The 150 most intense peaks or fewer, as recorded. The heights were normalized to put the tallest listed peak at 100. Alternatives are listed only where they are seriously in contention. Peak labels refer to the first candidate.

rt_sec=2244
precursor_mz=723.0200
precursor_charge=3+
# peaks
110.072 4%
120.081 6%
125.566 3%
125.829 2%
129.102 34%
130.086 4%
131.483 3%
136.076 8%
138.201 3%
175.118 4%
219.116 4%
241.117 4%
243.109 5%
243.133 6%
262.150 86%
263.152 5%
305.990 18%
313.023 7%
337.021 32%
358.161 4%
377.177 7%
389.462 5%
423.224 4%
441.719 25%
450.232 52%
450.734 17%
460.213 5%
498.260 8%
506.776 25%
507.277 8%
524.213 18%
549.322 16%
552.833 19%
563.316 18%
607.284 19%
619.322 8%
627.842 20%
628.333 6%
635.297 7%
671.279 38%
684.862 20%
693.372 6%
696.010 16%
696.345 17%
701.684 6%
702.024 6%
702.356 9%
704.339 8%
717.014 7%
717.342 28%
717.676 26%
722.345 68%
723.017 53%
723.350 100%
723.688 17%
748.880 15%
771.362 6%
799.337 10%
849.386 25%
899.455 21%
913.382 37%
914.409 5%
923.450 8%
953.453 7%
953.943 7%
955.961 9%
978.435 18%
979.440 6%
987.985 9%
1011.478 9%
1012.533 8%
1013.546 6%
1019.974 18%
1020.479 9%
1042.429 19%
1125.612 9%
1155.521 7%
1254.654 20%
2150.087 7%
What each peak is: y1 +R 175.12, y2 +S 262.15, y3 +D 377.18, y4 +M(ox) 524.21, y5 +F 671.28, y6 +Q 799.34, y7 +N 913.38, y8 +E 1042.43, y9 +L 1155.52, y16^2+ 1019.97, b7 899.46, b7^2+ 450.23, b8 +I 1012.53, b8^2+ 506.78, b9 +L 1125.61, b9^2+ 563.32, b10 +E 1254.65, b10^2+ 627.84, b11^2+ +N 684.86, b12^2+ +Q 748.88, b15^2+ +FM(ox)D 953.45, y4-CH4SO 460.21, y5-CH4SO 607.28, y7-CH4SO 849.39, b2-NH3 241.12, b7-NH3^2+ 441.72, b8-NH3^2+ 498.26, b10-NH3^2+ 619.32, precursor-CH4SO^3+ 701.68, precursor-H2O^3+ 717.01, precursor-NH3^3+ 717.34, precursor^3+ 723.02, int NQ 243.11, int LE 243.13, int EDI 358.16, imm F 120.08, y2 iso1 263.15, b7^2+ iso1 450.73, b8^2+ iso1 507.28, precursor-CH4SO^3+ iso1 702.02, precursor-CH4SO^3+ iso2 702.36, precursor-NH3^3+ iso1 717.68, precursor^3+ iso1 723.35, precursor^3+ iso2 723.69, y16^2+ iso1 1020.48
Interpretation: KEQIREDILENQFM(ox)DSR [0.99]
Calculated mass: 2166.0375 Da | Explained intensity: 69% | Source protein: Glutathione S-transferase Mu 2 (GSTM2, P28161) | Observed mass: 2166.038 Da | Order not shown by the fragments: E2-D7

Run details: The biological source of the sample is Homo sapiens. Peptides were fragmented with HCD.